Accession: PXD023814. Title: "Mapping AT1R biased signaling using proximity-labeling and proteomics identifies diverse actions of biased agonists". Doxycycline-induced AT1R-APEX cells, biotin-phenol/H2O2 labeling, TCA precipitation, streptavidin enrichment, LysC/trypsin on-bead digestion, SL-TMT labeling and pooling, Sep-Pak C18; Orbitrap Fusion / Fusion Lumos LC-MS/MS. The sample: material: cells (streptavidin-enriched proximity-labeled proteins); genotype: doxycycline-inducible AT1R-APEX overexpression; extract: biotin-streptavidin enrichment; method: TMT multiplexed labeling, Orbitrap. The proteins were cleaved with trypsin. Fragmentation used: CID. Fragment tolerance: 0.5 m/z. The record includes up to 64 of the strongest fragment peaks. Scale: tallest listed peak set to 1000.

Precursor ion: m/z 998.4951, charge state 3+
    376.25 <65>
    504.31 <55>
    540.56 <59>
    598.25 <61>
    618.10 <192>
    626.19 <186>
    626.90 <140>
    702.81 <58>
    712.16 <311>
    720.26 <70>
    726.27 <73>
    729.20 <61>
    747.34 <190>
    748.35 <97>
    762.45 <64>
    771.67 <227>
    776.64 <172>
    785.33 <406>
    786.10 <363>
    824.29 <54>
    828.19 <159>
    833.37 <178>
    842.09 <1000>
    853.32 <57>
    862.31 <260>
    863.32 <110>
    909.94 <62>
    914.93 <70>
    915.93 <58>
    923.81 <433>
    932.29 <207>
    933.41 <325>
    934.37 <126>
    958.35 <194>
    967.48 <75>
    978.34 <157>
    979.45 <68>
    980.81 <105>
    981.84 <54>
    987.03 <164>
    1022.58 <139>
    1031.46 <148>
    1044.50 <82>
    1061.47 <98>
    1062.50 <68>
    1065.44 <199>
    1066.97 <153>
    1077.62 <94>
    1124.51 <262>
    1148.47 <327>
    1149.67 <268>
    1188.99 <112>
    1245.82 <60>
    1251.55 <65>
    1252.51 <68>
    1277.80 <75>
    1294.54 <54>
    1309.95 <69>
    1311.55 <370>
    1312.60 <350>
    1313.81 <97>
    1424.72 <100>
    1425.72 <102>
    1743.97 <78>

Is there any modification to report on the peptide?
Modified: yes (a TMT 6/10/11-plex tag on the N-terminus and a TMT 6/10/11-plex tag on K23).

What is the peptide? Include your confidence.
(+229.16)-TGPIQDHTGDGNFIYSQADENQK(+229.16)
Probability: 0.99

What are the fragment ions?
y1+ at 376.25, y2+ at 504.31, b4+ at 598.25, b10++ at 626.19, b12-H2O++ at 702.81, b12++ at 712.16, b5+ at 726.27, y4+ at 747.34, y4+ isotope at 748.35, b13++ at 785.33, b6-NH3+ at 824.29, b14-NH3++ or b14-H2O++ at 833.37, b14++ at 842.09, y5+ at 862.31, y5+ isotope at 863.32, b15++ at 923.81, y6+ at 933.41, y6+ isotope at 934.37, b7+ at 978.34, b7+ isotope at 979.45, b17++ at 1031.46, y7-NH3+ at 1044.50, y7+ at 1061.47, b18++ at 1066.97, b19++ at 1124.51, y8+ at 1148.47, b20++ at 1188.99, b10+ at 1251.55, y9+ at 1311.55, y9+ isotope at 1312.60, y10+ at 1424.72, y10+ isotope at 1425.72

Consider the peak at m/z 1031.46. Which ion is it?
m/z 1031.46 is due to b17++, that is, the first 17 residues (TGPIQDHTGDGNFIYSQ), charge 2+.

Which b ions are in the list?
b4, b5, b7, b10, b12, b13, b14, b15, b17, b18, b19 and b20.

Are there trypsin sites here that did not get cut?
None were missed.

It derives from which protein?
Neuropilin-1 (NRP1, O14786), residues 680 to 702.